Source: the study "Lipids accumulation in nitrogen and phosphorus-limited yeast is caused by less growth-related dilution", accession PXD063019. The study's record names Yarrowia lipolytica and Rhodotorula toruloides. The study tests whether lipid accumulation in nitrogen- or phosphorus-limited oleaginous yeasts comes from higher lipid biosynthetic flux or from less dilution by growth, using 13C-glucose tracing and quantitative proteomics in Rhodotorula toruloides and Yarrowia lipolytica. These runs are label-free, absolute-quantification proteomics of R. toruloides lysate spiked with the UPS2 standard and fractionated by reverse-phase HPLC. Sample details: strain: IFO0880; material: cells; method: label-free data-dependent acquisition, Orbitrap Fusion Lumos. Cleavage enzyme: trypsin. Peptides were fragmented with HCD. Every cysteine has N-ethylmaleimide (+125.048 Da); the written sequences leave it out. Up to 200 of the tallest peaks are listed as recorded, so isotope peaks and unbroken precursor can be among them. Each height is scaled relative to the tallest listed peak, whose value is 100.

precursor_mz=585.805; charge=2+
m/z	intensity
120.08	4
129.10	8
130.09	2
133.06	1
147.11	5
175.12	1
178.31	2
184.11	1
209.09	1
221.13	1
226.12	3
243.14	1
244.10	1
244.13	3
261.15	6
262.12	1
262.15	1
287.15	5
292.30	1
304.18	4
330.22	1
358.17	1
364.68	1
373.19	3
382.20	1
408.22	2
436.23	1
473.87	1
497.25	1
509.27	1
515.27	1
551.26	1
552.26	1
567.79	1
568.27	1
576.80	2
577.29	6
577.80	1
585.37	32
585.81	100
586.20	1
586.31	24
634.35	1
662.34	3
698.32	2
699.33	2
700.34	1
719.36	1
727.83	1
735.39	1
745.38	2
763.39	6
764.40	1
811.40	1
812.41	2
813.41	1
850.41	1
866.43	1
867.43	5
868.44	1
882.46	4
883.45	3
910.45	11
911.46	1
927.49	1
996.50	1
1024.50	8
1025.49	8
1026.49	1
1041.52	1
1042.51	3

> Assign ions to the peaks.
120.08 [Imm-F]; 129.10 [y1-H2O]; 130.09 [y1-NH3]; 147.11 [y1]; 244.13 [y2-NH3]; 261.15 [y2]; 262.12 [NF internal]; 287.15 [b2-NH3]; 304.18 [b2]; 373.19 [b6-H2O++]; 382.20 [b6++]; 408.22 [y3]; 509.27 [y4]; 515.27 [b4]; 576.80 [prec-H2O++]; 577.29 [prec-NH3++]; 577.80 [prec-NH3++ M+1]; 585.81 [prec++]; 586.31 [prec++ M+1]; 634.35 [a5]; 662.34 [b5]; 735.39 [a6]; 745.38 [b6-H2O]; 763.39 [b6]; 764.40 [b6 M+1]; 850.41 [y7-NH3]; 867.43 [y7]; 868.44 [y7 M+1]; 882.46 [a7]; 910.45 [b7]; 911.46 [b7 M+1]; 996.50 [a8]; 1024.50 [b8]

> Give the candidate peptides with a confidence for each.
FRPNFTFNK
Confidence in the match: 99%

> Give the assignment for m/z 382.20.
The ion at m/z 382.20 is b6++, corresponding to the first 6 residues (FRPNFT), charge 2+.

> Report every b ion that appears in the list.
b2, b4, b5, b6, b7 and b8.

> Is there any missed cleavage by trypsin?
Zero missed sites.

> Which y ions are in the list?
y1, y2, y3, y4 and y7.